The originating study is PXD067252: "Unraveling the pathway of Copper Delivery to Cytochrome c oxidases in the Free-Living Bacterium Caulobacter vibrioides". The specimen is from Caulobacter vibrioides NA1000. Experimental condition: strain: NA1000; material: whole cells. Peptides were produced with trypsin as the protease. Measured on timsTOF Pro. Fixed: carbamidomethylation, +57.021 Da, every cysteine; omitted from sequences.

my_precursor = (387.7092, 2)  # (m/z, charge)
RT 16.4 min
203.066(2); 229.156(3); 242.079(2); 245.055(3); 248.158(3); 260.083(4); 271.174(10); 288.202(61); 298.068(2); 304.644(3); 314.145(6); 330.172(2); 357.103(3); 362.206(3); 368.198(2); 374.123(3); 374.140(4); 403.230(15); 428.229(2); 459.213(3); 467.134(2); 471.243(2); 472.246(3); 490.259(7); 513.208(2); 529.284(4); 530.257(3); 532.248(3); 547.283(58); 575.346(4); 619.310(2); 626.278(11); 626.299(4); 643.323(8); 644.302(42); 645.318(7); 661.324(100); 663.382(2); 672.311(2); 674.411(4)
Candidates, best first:
  INGSDLR (0.99)
Mods: none | Monoisotopic mass: 773.4032 Da | Precursor error: +0.9 ppm | Matched intensity: 74% | Cleavages seen: 5 of 6 | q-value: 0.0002 | Protein: NAD-specific glutamate dehydrogenase GdhZ (gdhZ, A0A0H3C571) | Location: 1113-1119 | Neutral mass: 773.404 Da
Labelled peaks:
mz,ion
203.066,SD internal
271.174,y2-NH3
288.202,y2
403.230,y3
472.246,y4-H2O
490.259,y4
530.257,y5-NH3
547.283,y5
644.302,y6-NH3
661.324,y6